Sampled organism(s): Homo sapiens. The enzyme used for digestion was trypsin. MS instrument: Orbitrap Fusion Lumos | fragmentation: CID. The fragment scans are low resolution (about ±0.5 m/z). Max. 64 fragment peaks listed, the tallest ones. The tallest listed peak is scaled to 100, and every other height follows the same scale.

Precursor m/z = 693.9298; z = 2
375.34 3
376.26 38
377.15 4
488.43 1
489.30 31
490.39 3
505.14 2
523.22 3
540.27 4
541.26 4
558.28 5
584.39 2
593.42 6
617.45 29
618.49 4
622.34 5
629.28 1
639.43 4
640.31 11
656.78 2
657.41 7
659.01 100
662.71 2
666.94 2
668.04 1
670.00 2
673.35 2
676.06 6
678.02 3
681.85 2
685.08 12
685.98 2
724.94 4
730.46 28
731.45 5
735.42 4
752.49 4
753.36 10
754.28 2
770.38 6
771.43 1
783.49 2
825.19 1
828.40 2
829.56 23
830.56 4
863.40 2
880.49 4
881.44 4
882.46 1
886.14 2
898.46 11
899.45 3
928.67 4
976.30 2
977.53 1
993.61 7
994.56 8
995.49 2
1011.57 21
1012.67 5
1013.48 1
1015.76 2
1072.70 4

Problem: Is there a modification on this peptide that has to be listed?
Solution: Yes. Reportable: a TMT 6/10/11-plex tag on K11.

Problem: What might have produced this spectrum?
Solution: SNLGSVVLQLK[TMT6plex]
ID confidence: very high, 99%

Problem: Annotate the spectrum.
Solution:
| m/z | ion |
|---|---|
| 376.26 | y1 |
| 489.30 | y2 |
| 617.45 | y3 |
| 730.46 | y4 |
| 829.56 | y5 |
| 1011.57 | b10 |
| 685.08 | parent-H2O^2 |
| 640.31 | b7-NH3 |
| 898.46 | b9 |
| 753.36 | b8-NH3 |
| 994.56 | b10-NH3 |
| 657.41 | b7 |
| 993.61 | b10-H2O |
| 770.38 | b8 |
| 593.42 | y9^2 |
| 1012.67 | b10 M+1 |
| 558.28 | b6 |
| 731.45 | y4 M+1 |
| 881.44 | b9-NH3 |
| 541.26 | b6-NH3 |
| 928.67 | y6 |
| 752.49 | b8-H2O |
| 540.27 | b6-H2O |
| 830.56 | y5 M+1 |
| 639.43 | b7-H2O |
| 880.49 | b9-H2O |
| 1072.70 | y8 |
| 377.15 | y1 M+1 |
| 618.49 | y3 M+1 |
| 490.39 | y2 M+1 |
| 899.45 | b9 M+1 |
| 1015.76 | y7 |
| 995.49 | b10-NH3 M+1 |
| 754.28 | b8-NH3 M+1 |
| 882.46 | b9-NH3 M+1 |
| 771.43 | b8 M+1 |